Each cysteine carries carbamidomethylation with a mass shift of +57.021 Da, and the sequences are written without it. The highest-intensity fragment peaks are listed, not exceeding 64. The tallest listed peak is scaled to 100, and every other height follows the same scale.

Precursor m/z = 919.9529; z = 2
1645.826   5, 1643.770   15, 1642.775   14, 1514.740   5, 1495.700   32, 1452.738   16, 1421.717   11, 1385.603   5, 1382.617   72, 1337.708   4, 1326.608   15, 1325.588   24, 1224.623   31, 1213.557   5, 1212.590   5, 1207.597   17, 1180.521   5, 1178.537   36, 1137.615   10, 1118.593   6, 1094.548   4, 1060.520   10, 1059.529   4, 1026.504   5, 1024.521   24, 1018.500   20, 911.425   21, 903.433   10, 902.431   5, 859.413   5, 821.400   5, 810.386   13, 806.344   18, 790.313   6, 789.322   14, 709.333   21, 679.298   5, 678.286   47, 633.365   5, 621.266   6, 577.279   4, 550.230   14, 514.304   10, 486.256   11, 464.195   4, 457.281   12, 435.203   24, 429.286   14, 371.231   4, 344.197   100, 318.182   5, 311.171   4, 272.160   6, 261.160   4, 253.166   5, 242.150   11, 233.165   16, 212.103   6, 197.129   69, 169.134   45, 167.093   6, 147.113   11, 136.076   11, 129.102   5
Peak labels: 147.113 y1+; 435.203 y4+; 550.230 y5+; 621.266 y6+; 678.286 y7+; 806.344 y8+; 1018.500 y10+; 1178.537 y11+; 1325.588 y12+; 1382.617 y13+; 1495.700 y14+; 1642.775 y15+; 197.129 b2+; 344.197 b3+; 457.281 b4+; 514.304 b5+; 821.400 b7+; 129.102 y1-H2O+; 789.322 y8-NH3+; 169.134 a2+; 429.286 a4+; 233.165 internal FI-CO; 242.150 internal LQ; 261.160 internal FI; 318.182 internal FIG; 464.195 internal GFCV; 1643.770 y15+ isotope
Candidates, best first:
1) PVFIGFCVLQGADCGAK - 0.99
Monoisotopic mass: 1837.8855 Da | Share of listed intensity explained: 66% | Backbone bonds with an ion: 12 of 16 | From protein: UDP-N-acetylhexosamine pyrophosphorylase-like protein 1 (UAP1L1, Q3KQV9) | Precursor neutral mass: 1837.891 Da

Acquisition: The sample material stems from Homo sapiens. Conditions of this sample: run type: fraction series; strain: MHCC97H; material: cells; health: hepatocellular carcinoma; method: Q Exactive, data-dependent LC-MS/MS; fraction: fraction 17. Fragmentation was done with HCD.